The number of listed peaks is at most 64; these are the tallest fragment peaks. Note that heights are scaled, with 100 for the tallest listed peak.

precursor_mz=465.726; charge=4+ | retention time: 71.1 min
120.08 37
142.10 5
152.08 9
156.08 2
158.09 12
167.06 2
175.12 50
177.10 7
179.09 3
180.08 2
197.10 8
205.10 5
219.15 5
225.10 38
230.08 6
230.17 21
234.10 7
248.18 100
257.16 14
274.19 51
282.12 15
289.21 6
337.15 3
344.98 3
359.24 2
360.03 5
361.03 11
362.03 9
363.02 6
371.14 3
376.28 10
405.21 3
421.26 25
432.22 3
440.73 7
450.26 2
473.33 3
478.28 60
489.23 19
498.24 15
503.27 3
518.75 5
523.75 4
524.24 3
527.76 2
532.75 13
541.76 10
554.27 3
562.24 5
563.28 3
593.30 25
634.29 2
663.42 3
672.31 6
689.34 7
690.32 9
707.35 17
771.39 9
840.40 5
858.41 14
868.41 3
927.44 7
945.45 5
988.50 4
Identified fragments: 175.12: y1, 274.19: y2, 421.26: y3, 478.28: y4, 593.30: y5, 707.35: y6, 405.21: b6²⁺, 440.73: b7²⁺, 498.24: b8²⁺, 541.76: b9²⁺, 634.29: b11²⁺, 158.09: y1-NH3, 257.16: y2-NH3, 689.34: y6-H2O, 690.32: y6-NH3, 432.22: b7-NH3²⁺, 489.23: b8-H2O²⁺, 532.75: b9-H2O²⁺, 177.10: internal GF-CO, 205.10: internal GF, 230.08: internal ND, 120.08: imm(F), 230.17: cleaved tag
Shortlist: {"(+229.16)-HSGPNSADSANDGFVR": "99%"}
Modifications: a TMT 6/10/11-plex tag on the N-terminus
Formula: C74[13C]4H119N24[15N]O28
Calculated mass: 1858.8761 Da
Cleavages seen: 10 of 15
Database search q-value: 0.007
From protein: Heterogeneous nuclear ribonucleoprotein F (HNRNPF, P52597)

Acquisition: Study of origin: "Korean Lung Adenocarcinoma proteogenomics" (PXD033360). This one is from Homo sapiens. Sample conditions: material: lung tissue; clinical group: never-smoker lung adenocarcinoma without EGFR or ALK alteration; extract: tryptic peptides, high-pH reversed-phase fraction, global proteome; fraction: 10. The proteins had been digested by trypsin. Spectra from Q Exactive, fragmentation method HCD.